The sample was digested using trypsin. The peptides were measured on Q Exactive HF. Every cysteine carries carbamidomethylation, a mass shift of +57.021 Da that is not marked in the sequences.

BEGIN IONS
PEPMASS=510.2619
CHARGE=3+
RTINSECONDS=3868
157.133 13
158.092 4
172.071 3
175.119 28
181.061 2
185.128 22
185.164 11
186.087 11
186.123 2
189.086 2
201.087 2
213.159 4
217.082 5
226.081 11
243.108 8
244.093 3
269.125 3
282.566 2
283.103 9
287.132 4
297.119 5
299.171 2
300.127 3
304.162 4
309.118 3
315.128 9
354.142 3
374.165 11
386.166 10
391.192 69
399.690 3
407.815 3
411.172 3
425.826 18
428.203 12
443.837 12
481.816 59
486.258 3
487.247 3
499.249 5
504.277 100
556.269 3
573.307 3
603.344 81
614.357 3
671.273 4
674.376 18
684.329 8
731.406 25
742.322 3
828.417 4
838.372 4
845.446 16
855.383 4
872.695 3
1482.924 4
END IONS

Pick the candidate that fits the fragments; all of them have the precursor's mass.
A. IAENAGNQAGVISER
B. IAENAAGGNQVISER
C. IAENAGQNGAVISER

Best fit: C
The b and y ion matches total 9 for A, 10 for B and 13 for C.

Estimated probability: 0.99
Annotation: y1 +R 175.119, y2 +E 304.162, y3 +S 391.192, y4 +I 504.277, y5 +V 603.344, y6 +A 674.376, y7 +G 731.406, y8 +N 845.446, b2 +IA 185.128, b5 +ENA 499.249, b6 +G 556.269, b7 +Q 684.329, b9 +NG 855.383, y1-NH3 158.092, y2-NH3 287.132, y3-NH3 374.165, y4-NH3 487.247, y8-NH3 828.417, b9-NH3 838.372, a2 157.133, int. NG 172.071, int. VI-CO 185.164, int. NA 186.087, int. SE-CO 189.086, int. AE 201.087, int. VI 213.159, int. SE 217.082, int. EN-H2O 226.081, int. QN 243.108, int. EN 244.093, int. AEN-H2O 297.119, int. GQN 300.127, int. AEN 315.128, int. AENA 386.166